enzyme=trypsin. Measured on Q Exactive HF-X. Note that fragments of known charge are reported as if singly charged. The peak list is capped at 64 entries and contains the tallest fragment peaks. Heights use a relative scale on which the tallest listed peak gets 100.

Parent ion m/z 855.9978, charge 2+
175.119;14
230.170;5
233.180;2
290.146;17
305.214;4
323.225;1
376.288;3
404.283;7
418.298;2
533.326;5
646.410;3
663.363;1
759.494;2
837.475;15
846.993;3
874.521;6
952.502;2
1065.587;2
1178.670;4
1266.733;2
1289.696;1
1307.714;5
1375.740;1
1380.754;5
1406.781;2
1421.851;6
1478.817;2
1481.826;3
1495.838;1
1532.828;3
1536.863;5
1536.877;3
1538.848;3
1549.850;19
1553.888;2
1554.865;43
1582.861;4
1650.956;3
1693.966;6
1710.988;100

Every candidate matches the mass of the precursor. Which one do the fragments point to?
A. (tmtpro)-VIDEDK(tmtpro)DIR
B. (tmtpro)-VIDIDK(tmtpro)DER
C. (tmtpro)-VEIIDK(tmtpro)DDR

Option C, (tmtpro)-VEIIDK(tmtpro)DDR. Matched b and y ions stand at 4 for A, 4 for B and 14 for C.

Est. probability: 99%
Marked peaks: y1 = 175.12, y2 = 290.15, y4 = 837.48, y5 = 952.50, y6 = 1065.59, y7 = 1178.67, y8 = 1307.71, b1 = 404.28, b2 = 533.33, b3 = 646.41, b4 = 759.49, b5 = 874.52, b7 = 1421.85, b8 = 1536.88, y8-H2O = 1289.70, a1 = 376.29, prec-H2O^2+ = 846.99, prec = 1710.99, DK(tmtpro)D internal = 663.36, intact tag = 305.21